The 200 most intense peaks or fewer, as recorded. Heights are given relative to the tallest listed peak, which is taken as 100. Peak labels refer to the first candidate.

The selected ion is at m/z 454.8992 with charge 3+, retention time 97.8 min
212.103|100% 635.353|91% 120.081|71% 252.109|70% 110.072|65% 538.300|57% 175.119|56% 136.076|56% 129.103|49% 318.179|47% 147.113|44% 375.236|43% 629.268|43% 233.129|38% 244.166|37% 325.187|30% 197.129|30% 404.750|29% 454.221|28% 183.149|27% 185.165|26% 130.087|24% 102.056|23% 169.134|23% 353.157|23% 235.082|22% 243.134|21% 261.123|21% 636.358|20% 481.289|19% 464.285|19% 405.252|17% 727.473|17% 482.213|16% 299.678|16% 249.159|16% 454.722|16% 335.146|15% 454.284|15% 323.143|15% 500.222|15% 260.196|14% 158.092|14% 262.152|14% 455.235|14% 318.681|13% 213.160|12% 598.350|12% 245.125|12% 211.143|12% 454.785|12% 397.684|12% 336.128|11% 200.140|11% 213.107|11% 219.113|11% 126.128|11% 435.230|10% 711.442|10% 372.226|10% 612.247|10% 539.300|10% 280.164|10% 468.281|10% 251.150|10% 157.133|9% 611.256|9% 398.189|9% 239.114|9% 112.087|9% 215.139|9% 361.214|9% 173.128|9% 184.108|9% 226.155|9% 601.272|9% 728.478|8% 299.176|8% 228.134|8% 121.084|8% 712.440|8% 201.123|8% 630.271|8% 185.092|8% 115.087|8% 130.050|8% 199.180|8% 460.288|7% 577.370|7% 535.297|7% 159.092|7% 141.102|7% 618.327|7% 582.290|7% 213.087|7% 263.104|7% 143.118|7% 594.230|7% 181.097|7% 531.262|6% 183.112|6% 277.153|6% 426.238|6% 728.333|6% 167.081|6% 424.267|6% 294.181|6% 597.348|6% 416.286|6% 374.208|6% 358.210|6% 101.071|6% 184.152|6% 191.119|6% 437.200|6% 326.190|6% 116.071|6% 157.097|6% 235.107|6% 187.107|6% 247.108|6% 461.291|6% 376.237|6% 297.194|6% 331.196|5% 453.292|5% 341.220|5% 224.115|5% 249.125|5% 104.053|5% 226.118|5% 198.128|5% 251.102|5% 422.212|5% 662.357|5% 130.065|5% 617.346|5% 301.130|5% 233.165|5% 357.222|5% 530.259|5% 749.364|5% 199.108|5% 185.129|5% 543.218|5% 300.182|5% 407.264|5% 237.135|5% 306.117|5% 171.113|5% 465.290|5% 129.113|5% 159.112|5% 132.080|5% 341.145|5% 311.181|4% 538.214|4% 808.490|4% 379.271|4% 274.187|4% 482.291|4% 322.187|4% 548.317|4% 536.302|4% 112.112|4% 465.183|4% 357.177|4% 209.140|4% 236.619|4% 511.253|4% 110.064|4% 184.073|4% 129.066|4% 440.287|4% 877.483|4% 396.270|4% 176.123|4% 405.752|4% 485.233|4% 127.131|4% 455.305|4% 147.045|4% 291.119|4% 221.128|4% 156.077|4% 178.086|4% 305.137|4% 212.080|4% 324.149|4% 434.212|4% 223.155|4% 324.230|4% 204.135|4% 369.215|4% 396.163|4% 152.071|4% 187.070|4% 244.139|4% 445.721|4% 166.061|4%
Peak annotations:
mz,ion
635.35,y5
120.08,imm. F
252.11,b2
110.07,imm. H
538.30,y4
175.12,y1
136.08,imm. Y
318.18,y5^2
375.24,y3
629.27,b5
233.13,PY-28 internal
197.13,VP internal
102.06,imm. E
169.13,VP-28 internal
353.16,b3
235.08,b2-17
261.12,PY internal
636.36,y5 isotope
482.21,b4-18
249.16,YL-28 internal
335.15,b3-18
500.22,b4
158.09,y1-17
262.15,y2
318.68,y5^2 isotope
245.13,y2-17
336.13,b3-17
612.25,b5-17
539.30,y4 isotope
611.26,b5-18
239.11,HT internal
112.09,imm. R-17
173.13,LS-28 internal
601.27,a5
121.08,imm. F isotope
201.12,LS internal
630.27,b5 isotope
618.33,y5-17
183.11,LS-18 internal
277.15,YL internal
728.33,b6
374.21,PYL internal
358.21,y3-17
376.24,y3 isotope
224.12,a2
249.13,TF internal
617.35,y5-18
357.22,y3-18
129.11,imm. R
176.12,y1 isotope
221.13,TF-28 internal
244.14,y2-18
Candidates:
1. NHTFEVPYLSR | 99%
Modifications: none | Molecular formula: C62H91N17O18 | Calculated monoisotopic mass: 1361.6728 Da | Explained intensity: 45% | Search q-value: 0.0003 | Protein's organism: Caenorhabditis elegans | Precursor neutral mass: 1361.676 Da

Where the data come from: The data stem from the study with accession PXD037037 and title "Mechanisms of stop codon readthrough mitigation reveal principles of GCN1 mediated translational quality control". Organisms in this study: Caenorhabditis elegans and Homo sapiens. The protease here was trypsin. Instrument used: Q Exactive HF. Fragmentation used: HCD.